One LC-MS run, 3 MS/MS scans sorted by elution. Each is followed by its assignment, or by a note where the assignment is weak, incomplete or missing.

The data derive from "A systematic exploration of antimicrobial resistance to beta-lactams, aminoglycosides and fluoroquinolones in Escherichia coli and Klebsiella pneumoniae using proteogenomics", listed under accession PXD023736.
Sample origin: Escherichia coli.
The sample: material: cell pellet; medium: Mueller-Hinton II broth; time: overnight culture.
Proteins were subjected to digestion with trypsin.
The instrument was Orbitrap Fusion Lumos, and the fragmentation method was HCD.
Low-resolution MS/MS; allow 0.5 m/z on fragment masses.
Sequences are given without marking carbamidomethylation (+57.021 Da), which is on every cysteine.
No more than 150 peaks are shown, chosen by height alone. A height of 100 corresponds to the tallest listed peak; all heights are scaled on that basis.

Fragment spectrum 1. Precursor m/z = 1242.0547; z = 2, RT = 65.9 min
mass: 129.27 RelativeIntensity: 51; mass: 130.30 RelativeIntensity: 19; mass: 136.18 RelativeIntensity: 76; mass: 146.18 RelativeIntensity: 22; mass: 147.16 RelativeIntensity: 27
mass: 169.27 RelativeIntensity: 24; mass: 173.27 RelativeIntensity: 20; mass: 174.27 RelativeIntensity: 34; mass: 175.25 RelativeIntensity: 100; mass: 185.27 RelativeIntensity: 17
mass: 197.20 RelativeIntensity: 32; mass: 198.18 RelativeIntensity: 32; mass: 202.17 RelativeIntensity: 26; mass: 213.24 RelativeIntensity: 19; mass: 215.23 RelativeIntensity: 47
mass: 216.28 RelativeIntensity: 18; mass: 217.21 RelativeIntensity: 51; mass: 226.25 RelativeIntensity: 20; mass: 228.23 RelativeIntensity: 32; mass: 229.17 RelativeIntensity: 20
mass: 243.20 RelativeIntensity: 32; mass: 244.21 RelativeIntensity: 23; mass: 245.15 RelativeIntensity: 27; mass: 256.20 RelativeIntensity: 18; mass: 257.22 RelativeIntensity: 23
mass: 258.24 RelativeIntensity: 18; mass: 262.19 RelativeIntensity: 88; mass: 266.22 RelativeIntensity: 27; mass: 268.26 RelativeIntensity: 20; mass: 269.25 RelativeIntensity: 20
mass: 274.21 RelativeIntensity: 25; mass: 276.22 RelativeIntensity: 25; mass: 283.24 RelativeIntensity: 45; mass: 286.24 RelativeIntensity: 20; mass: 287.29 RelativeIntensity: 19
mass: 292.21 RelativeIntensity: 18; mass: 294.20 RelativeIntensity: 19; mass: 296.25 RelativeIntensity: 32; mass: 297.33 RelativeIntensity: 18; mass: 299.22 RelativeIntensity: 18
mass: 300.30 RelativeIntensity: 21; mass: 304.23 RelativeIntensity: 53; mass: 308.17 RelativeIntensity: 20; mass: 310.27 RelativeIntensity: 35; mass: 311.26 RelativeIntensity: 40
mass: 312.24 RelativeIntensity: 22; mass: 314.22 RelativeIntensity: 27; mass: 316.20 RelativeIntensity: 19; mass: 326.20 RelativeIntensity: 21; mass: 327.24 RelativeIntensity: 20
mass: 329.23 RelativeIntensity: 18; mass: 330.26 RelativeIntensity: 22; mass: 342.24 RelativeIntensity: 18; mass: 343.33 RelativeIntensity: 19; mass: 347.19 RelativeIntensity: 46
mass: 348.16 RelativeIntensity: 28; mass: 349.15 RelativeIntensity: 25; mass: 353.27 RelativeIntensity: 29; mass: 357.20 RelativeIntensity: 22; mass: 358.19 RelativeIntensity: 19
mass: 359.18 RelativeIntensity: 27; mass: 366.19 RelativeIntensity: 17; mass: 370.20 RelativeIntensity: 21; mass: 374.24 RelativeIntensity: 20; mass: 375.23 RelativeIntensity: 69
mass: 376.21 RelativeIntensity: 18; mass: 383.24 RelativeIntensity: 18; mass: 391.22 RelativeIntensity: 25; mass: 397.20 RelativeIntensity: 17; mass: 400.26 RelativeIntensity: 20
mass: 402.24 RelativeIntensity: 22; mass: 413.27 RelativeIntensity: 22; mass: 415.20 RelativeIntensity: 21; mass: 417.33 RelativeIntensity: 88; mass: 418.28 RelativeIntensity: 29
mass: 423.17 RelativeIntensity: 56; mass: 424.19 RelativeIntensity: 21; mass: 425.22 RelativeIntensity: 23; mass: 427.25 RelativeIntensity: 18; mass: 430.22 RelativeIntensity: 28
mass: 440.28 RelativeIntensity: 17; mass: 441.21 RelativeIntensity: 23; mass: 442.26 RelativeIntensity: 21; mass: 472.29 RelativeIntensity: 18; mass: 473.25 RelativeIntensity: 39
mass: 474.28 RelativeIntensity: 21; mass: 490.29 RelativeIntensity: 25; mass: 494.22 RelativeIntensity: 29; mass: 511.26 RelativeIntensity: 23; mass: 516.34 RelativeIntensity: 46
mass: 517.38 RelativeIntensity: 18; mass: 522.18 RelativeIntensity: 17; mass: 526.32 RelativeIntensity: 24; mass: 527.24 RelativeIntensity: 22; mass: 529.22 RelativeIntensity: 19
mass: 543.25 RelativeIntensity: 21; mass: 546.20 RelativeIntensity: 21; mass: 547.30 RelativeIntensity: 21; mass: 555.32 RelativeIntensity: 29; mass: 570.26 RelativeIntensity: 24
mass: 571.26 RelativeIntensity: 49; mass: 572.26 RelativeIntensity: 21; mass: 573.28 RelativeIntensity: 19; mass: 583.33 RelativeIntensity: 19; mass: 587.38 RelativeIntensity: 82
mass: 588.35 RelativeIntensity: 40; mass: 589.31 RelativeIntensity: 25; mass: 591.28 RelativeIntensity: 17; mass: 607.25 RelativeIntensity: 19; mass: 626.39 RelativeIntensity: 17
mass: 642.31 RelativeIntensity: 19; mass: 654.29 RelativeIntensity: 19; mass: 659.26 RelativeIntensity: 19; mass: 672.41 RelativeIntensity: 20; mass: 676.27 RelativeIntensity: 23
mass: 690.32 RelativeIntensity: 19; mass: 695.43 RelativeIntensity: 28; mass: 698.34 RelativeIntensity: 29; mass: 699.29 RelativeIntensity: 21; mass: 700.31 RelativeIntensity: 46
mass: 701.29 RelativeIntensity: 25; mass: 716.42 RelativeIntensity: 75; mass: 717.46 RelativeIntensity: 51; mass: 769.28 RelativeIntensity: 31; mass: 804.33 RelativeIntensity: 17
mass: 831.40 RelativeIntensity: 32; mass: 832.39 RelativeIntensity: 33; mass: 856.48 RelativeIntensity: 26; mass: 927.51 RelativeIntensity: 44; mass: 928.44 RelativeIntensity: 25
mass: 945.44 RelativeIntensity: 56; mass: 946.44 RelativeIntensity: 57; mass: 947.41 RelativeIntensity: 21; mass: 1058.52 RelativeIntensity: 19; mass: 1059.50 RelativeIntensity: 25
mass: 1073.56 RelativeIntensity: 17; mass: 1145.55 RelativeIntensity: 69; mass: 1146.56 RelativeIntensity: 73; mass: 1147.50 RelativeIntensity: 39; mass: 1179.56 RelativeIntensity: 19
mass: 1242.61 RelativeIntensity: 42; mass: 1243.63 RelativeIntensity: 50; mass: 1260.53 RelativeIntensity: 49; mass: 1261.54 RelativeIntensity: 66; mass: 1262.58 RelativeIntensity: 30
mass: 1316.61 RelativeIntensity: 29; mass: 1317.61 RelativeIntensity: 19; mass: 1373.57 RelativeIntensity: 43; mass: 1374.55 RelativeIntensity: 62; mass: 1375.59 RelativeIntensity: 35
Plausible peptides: none found
Neutral mass: 2482.095 Da

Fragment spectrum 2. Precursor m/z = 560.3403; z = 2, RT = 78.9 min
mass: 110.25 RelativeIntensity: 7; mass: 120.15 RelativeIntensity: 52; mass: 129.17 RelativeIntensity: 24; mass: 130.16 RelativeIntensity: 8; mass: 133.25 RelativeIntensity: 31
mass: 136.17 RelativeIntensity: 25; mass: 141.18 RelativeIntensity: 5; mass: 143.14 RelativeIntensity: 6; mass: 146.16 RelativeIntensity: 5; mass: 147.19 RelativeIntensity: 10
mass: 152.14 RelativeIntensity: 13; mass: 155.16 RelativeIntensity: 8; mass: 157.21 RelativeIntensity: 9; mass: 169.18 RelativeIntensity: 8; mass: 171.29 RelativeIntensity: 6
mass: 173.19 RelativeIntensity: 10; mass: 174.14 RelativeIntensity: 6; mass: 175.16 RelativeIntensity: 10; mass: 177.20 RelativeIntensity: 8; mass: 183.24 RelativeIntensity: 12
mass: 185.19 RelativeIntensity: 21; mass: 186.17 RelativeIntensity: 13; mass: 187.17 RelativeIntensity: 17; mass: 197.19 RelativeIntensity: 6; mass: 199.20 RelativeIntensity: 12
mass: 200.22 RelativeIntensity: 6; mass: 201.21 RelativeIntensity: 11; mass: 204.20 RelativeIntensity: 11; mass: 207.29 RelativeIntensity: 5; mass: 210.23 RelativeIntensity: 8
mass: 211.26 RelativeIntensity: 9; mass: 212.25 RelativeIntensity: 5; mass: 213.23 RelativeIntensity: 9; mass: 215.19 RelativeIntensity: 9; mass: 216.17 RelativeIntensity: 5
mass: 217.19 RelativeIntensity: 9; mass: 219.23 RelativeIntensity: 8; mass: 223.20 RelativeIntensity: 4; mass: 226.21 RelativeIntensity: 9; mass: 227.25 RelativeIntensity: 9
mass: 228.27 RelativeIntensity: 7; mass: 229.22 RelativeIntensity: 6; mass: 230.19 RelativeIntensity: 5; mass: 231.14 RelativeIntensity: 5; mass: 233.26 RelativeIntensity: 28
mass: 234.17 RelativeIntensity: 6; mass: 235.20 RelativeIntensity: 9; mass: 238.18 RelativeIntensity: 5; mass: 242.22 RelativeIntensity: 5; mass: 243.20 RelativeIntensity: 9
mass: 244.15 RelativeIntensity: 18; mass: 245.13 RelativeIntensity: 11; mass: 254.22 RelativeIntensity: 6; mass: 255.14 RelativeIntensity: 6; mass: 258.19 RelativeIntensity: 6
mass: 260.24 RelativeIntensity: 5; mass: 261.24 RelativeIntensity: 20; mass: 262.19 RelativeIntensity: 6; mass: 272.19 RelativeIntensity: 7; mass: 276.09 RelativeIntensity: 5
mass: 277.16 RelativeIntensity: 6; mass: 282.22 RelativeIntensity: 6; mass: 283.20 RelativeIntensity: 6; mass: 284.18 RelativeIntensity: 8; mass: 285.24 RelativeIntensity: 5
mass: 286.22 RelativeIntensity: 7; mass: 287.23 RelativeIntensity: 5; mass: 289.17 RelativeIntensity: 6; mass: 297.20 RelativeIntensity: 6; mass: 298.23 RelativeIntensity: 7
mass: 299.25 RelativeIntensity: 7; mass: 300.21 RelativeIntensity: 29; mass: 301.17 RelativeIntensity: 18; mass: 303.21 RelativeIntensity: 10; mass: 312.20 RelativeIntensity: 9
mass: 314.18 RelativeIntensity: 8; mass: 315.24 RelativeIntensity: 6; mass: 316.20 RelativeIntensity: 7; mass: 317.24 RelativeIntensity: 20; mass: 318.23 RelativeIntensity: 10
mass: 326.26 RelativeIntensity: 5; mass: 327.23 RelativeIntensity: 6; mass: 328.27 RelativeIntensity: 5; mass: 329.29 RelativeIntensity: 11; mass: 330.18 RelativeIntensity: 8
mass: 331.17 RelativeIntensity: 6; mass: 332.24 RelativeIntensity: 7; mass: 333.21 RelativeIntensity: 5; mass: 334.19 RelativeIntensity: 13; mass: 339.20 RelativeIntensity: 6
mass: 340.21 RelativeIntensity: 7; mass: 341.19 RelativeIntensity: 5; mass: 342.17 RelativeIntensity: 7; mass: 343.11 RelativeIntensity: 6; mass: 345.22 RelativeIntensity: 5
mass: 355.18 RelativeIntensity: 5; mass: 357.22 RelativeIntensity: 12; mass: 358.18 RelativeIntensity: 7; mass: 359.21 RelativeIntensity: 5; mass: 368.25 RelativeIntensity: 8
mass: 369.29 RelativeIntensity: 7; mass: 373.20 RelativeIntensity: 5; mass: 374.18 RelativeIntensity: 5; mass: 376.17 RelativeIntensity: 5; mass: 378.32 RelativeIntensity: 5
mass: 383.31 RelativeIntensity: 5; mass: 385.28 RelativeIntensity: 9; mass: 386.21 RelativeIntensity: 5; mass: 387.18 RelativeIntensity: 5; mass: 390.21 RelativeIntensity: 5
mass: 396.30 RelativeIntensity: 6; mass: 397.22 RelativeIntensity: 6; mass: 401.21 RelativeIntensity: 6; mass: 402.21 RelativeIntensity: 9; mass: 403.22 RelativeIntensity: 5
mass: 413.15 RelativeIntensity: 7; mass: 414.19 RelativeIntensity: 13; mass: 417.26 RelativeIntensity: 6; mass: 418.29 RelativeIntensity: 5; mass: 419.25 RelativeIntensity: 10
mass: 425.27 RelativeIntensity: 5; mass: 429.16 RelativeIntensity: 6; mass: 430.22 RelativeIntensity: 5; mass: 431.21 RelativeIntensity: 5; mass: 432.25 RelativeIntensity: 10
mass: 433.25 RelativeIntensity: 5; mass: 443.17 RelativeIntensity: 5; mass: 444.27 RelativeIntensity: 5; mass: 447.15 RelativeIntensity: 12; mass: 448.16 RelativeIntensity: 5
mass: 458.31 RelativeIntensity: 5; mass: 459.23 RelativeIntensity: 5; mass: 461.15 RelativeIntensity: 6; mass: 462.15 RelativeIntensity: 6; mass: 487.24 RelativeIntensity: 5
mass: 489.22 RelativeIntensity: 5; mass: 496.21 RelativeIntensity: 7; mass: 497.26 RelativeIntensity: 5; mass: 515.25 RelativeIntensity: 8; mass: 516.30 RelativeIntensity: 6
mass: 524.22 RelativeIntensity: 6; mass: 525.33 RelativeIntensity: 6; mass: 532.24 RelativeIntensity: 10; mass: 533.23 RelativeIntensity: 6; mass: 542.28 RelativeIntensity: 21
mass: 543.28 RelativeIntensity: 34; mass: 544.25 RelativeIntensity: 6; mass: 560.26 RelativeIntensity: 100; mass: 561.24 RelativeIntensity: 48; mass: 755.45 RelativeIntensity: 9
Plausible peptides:
  KDLGYGLLLK (confidence 0.50)
  something unlisted (confidence 0.50)
Neutral mass: 1118.666 Da
Annotation: y1 +K at 147.19, y2 +L at 260.24, y3 +L at 373.20, y5 +GL at 543.28, b2 +KD at 244.15, b3 +L at 357.22, b4 +G at 414.19, y1-H2O at 129.17, b3-H2O at 339.20, b3-NH3 at 340.21, a3 at 329.29, imm Y at 136.17, y5 isotope at 544.25

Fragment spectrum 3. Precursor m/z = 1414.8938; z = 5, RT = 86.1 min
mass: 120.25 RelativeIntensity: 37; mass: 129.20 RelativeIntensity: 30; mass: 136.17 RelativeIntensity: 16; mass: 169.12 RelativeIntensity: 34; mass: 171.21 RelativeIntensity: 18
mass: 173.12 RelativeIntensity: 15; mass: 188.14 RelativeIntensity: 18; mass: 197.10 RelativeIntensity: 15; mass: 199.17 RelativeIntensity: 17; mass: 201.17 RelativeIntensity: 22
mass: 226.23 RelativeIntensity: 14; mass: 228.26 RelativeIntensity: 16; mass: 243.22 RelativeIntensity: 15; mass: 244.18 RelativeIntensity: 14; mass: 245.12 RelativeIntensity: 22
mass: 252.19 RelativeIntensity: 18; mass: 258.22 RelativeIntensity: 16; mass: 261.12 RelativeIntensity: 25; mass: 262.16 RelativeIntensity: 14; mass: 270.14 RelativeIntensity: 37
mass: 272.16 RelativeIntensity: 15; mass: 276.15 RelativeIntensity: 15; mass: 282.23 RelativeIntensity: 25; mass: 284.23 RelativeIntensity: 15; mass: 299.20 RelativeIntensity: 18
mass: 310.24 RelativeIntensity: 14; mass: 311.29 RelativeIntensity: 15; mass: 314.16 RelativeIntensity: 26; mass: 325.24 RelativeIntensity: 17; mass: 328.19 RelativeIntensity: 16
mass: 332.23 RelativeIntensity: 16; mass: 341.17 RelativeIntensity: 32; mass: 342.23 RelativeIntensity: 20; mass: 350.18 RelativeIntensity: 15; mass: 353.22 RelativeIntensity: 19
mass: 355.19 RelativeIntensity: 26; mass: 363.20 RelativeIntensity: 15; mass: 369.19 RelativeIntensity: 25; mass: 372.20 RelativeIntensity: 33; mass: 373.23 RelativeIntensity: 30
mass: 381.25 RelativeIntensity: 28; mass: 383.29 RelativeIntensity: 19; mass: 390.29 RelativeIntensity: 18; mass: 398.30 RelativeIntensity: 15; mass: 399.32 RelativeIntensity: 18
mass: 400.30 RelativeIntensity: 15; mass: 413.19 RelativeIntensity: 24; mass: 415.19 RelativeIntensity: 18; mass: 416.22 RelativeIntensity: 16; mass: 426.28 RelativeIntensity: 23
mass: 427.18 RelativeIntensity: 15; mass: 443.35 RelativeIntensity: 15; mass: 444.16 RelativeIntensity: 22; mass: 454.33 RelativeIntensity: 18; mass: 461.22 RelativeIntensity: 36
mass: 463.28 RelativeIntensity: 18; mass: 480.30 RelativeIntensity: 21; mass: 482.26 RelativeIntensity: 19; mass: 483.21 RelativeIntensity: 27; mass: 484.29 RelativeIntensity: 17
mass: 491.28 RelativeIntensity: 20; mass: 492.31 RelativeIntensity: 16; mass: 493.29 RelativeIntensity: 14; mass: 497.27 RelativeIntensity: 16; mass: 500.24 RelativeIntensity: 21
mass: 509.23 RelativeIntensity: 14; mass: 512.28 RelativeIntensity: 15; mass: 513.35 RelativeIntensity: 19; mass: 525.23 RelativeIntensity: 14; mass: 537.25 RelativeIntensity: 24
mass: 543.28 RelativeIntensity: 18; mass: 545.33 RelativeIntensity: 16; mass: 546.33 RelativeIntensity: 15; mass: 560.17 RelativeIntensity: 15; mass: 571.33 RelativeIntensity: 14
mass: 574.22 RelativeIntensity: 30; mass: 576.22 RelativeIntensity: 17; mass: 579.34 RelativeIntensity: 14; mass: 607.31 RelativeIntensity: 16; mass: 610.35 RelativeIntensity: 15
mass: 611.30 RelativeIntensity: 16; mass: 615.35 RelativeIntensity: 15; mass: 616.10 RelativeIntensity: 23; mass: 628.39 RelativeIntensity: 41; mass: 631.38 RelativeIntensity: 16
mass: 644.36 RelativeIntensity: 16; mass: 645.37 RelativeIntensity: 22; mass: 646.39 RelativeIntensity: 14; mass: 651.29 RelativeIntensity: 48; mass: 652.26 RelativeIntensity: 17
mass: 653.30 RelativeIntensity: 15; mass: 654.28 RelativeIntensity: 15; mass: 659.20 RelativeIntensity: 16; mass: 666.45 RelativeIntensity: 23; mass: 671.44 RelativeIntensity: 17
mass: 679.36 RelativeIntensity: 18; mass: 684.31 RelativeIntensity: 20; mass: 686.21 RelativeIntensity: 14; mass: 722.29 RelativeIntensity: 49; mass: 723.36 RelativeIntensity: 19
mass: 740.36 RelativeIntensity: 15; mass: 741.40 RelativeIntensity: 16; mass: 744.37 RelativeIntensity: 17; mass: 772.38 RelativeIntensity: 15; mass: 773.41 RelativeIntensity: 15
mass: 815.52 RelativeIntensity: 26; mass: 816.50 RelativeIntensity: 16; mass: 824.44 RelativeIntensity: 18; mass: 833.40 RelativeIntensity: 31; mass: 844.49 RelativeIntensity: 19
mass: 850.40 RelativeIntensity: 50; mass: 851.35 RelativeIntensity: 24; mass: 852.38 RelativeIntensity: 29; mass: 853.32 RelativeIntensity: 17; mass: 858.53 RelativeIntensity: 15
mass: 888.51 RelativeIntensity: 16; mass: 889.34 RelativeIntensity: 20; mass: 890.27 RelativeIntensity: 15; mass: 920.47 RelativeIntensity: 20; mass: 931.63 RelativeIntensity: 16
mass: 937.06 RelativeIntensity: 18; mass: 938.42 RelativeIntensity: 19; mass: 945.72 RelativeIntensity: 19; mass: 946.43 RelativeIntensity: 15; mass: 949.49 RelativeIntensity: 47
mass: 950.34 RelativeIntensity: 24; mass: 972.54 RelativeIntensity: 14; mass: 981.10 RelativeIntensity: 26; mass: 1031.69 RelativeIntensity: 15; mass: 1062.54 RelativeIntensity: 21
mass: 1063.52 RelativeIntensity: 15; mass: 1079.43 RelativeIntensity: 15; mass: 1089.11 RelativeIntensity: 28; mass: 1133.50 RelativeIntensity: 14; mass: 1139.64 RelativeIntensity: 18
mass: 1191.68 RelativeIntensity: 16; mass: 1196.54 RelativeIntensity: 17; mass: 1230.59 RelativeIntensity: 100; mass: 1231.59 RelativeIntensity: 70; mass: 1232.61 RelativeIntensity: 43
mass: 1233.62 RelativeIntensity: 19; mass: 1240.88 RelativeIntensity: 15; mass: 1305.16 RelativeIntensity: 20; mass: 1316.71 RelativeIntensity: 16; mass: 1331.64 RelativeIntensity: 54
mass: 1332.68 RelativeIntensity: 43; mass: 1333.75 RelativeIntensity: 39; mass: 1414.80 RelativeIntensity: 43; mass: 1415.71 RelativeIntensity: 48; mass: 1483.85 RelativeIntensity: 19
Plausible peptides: none found
Neutral mass: 7069.433 Da